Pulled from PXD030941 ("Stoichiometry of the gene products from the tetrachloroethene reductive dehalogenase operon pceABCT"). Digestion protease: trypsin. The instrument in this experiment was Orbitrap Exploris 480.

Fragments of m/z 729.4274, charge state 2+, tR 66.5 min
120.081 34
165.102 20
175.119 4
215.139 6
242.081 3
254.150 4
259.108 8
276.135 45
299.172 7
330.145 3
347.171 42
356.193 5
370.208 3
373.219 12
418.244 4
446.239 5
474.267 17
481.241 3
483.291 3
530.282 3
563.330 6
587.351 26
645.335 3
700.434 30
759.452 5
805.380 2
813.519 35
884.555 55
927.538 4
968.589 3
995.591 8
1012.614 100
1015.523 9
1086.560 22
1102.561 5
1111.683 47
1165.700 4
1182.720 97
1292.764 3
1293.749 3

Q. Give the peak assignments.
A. 175.119: y1 +R | 373.219: y3 +PT | 474.267: y4 +T | 587.351: y5 +L | 700.434: y6 +I | 813.519: y7 +L | 884.555: y8 +A | 1012.614: y9 +Q | 1111.683: y10 +V | 1182.720: y11 +A | 276.135: b2 +FQ | 347.171: b3 +A | 446.239: b4 +V | 645.335: b6 +QA | 356.193: y3-NH3 | 995.591: y9-NH3 | 1165.700: y11-NH3 | 1292.764: y12-H2O | 1293.749: y12-NH3 | 259.108: b2-NH3 | 330.145: b3-NH3 | 418.244: a4 | 215.139: internal LT | 299.172: internal QAV | 370.208: internal AVQA | 120.081: imm. F

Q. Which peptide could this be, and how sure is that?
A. FQAVQALILTPTR (99%)

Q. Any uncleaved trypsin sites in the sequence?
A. None were missed.

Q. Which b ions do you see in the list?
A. b2, b3, b4 and b6.

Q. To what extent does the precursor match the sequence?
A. theoretical_mz=729.4274; error=0.0 ppm.

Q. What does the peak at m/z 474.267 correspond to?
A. The identity of the m/z 474.267 peak is y4: the last 4 residues (TPTR), charge 1+.